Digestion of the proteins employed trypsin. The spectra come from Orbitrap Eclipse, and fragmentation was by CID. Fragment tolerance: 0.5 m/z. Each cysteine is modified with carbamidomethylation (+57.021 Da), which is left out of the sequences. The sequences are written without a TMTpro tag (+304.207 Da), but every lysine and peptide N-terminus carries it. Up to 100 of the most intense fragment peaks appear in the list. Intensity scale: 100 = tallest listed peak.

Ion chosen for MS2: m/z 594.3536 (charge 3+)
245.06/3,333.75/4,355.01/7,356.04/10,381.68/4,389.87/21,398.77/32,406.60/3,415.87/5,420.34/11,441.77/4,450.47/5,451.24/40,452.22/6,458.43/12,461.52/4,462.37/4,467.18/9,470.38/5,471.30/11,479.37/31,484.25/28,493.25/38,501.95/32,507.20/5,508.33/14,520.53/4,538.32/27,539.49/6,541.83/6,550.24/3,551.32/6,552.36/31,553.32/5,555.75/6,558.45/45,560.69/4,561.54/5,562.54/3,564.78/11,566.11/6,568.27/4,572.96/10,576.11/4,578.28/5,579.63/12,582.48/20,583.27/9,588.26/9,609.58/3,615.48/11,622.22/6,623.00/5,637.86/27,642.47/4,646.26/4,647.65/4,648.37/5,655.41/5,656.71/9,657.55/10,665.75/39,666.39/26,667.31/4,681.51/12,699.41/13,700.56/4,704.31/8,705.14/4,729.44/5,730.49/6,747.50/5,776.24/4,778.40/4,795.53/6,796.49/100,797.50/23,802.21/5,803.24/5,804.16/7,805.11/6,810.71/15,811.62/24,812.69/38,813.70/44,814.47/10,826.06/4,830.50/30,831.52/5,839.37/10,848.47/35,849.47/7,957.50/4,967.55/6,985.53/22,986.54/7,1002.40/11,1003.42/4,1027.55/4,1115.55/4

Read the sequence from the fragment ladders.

Precursor (3+) at m/z 594.3536: neutral mass 1780.039 Da.

y series | from C-terminus | start H2O + H+ (19.018):
y1 451.24: +432.22 = K(+304.21)
y2 552.36: +101.12 = T
y3 699.41: +147.05 = F
y4 796.49: +97.08 = P
What is left from the last y ion to MH+: 984.56 = a gap (residues unknown)

The b-ion series, read from the N-terminus, with a start of 1.007 (one proton):
b1 420.34: +419.33 = D with the terminal +304.21
b ion 747.50: +327.16 = a gap (residues unknown)
b ion 848.47: +100.97 = T
b ion 985.53: +137.06 = H

So far the sequence reads D[gap 327.16]THPFTK, with masses in place of the unread parts.

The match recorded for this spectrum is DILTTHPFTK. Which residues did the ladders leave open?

327.16 Da is ILT, whose residues add up to 327.216.
The whole peptide comes to 1780.038 Da, against 1780.039 measured.

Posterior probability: 0.99
Peak labels: 398.77 y4 2+, 420.34 b1, 451.24 y1, 452.22 y1 isotope, 458.43 y5-H2O 2+, 467.18 y5 2+, 484.25 b6-H2O 2+, 493.25 b6 2+, 541.83 b7 2+, 552.36 y2, 553.32 y2 isotope, 568.27 y7 2+, 615.48 b8 2+, 665.75 b9 2+, 681.51 y9 2+, 699.41 y3, 700.56 y3 isotope, 729.44 b4-H2O, 747.50 b4, 796.49 y4, 797.50 y4 isotope, 830.50 b5-H2O, 831.52 b5-H2O isotope, 848.47 b5, 849.47 b5 isotope, 967.55 b6-H2O, 985.53 b6, 986.54 b6 isotope